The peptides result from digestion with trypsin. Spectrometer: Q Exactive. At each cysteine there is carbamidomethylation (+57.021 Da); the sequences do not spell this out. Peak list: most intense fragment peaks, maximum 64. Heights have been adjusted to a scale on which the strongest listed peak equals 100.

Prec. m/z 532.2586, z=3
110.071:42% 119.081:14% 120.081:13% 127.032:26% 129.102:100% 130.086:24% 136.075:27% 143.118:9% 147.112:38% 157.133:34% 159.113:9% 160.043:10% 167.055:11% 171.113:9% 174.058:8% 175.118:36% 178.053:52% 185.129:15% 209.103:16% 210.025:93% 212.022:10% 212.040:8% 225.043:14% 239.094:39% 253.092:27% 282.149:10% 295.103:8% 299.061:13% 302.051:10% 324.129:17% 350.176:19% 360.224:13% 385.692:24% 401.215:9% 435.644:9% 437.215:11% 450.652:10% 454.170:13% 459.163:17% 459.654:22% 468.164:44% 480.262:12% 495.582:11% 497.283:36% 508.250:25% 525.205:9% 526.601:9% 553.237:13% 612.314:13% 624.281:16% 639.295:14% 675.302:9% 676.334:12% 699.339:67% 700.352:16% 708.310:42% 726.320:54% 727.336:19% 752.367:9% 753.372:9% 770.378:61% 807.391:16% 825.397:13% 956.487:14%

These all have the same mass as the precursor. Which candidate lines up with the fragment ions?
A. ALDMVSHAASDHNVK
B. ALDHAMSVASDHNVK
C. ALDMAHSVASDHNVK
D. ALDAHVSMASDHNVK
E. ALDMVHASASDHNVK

The answer is B, ALDHAMSVASDHNVK. Matched b and y ions per candidate: 11 for A, 16 for B, 14 for C, 12 for D and 11 for E.

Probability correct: 99%
Ions assigned: 110.071 H immonium | 129.102 y1-18 | 130.086 y1-17 | 143.118 int(VA-28) | 147.112 y1 | 157.133 a2 | 171.113 int(VA) | 185.129 b2 | 209.103 int(HA) | 253.092 int(DH) | 282.149 b3-18 | 324.129 int(DHA) | 350.176 y6^2 | 360.224 y3 | 385.692 y7^2 | 437.215 b4 | 454.170 int(SDHN) | 480.262 y4-17 | 497.283 y4 | 508.250 b5 | 612.314 y5 | 639.295 b6 | 675.302 b13^2 | 699.339 y6 | 708.310 b7-18 | 726.320 b7 | 752.367 y7-18 | 753.372 y14-18^2 | 770.378 y7 | 807.391 b8-18 | 825.397 b8 | 956.487 y9